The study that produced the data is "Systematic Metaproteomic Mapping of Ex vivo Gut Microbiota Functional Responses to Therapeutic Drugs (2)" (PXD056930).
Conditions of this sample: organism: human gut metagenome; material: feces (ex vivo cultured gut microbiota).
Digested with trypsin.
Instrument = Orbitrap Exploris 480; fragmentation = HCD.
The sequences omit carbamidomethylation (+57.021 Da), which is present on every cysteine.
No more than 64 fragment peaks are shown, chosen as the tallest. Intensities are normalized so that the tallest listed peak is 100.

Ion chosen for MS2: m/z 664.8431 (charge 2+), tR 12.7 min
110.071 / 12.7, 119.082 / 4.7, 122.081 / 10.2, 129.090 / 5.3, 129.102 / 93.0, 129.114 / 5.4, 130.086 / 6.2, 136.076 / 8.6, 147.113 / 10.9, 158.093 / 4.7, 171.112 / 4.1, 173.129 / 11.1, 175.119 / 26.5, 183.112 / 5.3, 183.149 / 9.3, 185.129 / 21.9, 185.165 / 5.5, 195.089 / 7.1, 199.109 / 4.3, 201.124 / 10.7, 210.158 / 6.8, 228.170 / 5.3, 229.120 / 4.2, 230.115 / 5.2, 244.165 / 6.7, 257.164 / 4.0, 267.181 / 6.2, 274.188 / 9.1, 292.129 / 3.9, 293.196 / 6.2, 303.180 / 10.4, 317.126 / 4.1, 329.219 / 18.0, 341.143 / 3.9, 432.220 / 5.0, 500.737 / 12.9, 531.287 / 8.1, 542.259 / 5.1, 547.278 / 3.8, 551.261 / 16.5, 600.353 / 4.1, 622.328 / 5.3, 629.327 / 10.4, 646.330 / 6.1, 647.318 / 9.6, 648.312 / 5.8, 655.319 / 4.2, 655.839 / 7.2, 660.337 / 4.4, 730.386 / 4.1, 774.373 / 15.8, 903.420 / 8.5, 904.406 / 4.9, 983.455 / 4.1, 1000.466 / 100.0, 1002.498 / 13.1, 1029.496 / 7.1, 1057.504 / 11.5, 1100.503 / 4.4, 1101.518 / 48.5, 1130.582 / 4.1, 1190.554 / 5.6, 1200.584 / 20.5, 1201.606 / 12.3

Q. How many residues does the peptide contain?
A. Length: 12 residues.

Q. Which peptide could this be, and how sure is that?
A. KVTPENEVEAGR
Chance of being right: 99%

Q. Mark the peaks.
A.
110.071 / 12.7 ?, 119.082 / 4.7 ?, 122.081 / 10.2 ?, 129.090 / 5.3 ?, 129.102 / 93.0 ?, 129.114 / 5.4 imm R, 130.086 / 6.2 ?, 136.076 / 8.6 ?, 147.113 / 10.9 ?, 158.093 / 4.7 y1-NH3, 171.112 / 4.1 int TP-CO, 173.129 / 11.1 int VT-CO, 175.119 / 26.5 y1, 183.112 / 5.3 int VT-H2O, 183.149 / 9.3 ?, 185.129 / 21.9 ?, 185.165 / 5.5 ?, 195.089 / 7.1 ?, 199.109 / 4.3 int TP, 201.124 / 10.7 int VT, 210.158 / 6.8 b2-H2O, 228.170 / 5.3 b2, 229.120 / 4.2 int EV, 230.115 / 5.2 ?, 244.165 / 6.7 ?, 257.164 / 4.0 ?, 267.181 / 6.2 ?, 274.188 / 9.1 ?, 292.129 / 3.9 ?, 293.196 / 6.2 ?, 303.180 / 10.4 y3, 317.126 / 4.1 ?, 329.219 / 18.0 b3, 341.143 / 3.9 int PEN, 432.220 / 5.0 y4, 500.737 / 12.9 y9²⁺, 531.287 / 8.1 y5, 542.259 / 5.1 y10-H2O²⁺, 547.278 / 3.8 ?, 551.261 / 16.5 y10²⁺, 600.353 / 4.1 ?, 622.328 / 5.3 ?, 629.327 / 10.4 ?, 646.330 / 6.1 ?, 647.318 / 9.6 ?, 648.312 / 5.8 ?, 655.319 / 4.2 ?, 655.839 / 7.2 prec-H2O²⁺, 660.337 / 4.4 y6, 730.386 / 4.1 ?, 774.373 / 15.8 y7, 903.420 / 8.5 y8, 904.406 / 4.9 ?, 983.455 / 4.1 y9-NH3, 1000.466 / 100.0 y9, 1002.498 / 13.1 ?, 1029.496 / 7.1 ?, 1057.504 / 11.5 ?, 1100.503 / 4.4 ?, 1101.518 / 48.5 y10, 1130.582 / 4.1 ?, 1190.554 / 5.6 ?, 1200.584 / 20.5 y11, 1201.606 / 12.3 ?